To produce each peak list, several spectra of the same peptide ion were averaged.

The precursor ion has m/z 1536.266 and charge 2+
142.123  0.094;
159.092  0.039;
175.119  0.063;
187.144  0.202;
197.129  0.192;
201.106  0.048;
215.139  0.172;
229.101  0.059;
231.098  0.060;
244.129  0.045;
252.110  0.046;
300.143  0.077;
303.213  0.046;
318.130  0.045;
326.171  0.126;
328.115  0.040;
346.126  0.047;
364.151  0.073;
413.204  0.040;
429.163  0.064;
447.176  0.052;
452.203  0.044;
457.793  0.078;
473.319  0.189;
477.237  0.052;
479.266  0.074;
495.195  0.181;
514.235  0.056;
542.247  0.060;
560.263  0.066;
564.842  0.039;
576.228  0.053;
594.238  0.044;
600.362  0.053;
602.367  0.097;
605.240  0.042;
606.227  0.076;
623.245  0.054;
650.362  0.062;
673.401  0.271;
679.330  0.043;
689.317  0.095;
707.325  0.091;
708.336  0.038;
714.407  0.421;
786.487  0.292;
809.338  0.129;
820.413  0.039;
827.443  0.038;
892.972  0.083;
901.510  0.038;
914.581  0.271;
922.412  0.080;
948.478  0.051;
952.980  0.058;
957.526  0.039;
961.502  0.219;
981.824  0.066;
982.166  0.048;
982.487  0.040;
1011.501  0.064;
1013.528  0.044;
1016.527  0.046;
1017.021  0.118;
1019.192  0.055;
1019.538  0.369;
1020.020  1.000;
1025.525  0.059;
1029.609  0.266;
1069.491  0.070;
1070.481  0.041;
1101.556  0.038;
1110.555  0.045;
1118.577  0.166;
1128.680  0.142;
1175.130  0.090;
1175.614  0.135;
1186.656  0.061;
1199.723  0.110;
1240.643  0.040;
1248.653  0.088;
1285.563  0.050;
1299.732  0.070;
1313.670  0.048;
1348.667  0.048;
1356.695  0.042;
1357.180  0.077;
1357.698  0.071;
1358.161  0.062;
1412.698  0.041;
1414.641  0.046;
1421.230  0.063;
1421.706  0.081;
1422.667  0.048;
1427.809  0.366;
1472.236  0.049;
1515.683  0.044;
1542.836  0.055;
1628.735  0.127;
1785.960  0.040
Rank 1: ITESEFLW[Oxidation]QHNQDPMAVDKLAEGIRK
ID confidence: 98%
Chemical formula: C135H211N37O43S
Cleavages seen: 18 of 25
Taxon: Escherichia coli
Order not shown by the fragments: I1-T2, E3-E5, N11-Q12, P14-M15, G23-I24, R25-K26
Marked peaks:
714.41,y13++
1427.81,y13+
786.49,y7+
673.40,y6+
914.58,y8+
1029.61,y9+
961.50,y17++
187.14,a2+
197.13,b2-H2O+
473.32,y4+
495.20,internal-HNQD
215.14,b2+
1128.68,y10+
326.17,b3-H2O+
1017.02,y18-NH3++
1199.72,y11+
602.37,y5+
689.32,b6-H2O+
707.33,b6+
892.97,y16++
300.14,internal-PMA
364.15,internal-SEF
560.26,b5+
542.25,b5-H2O+
231.10,internal-TE
1025.53,y18++
229.10,internal-PM
514.24,internal-PMAVD
1542.84,y14+
477.24,internal-SEFL
447.18,internal-TESE
201.11,internal-PM-CO
346.13,internal-ESE
252.11,internal-HN
1016.53,y18-H2O++
303.21,y2+
244.13,internal-DK
318.13,internal-TES
679.33,a6+
1070.48,b18-H2O++
413.20,b4-H2O+
328.12,internal-ESE-H2O
159.09,immonium W
820.41,b7+
708.34,b6+ isotope
827.44,y15-NH3++

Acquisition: Taxonomy: Escherichia coli. Precursor fragmentation: HCD.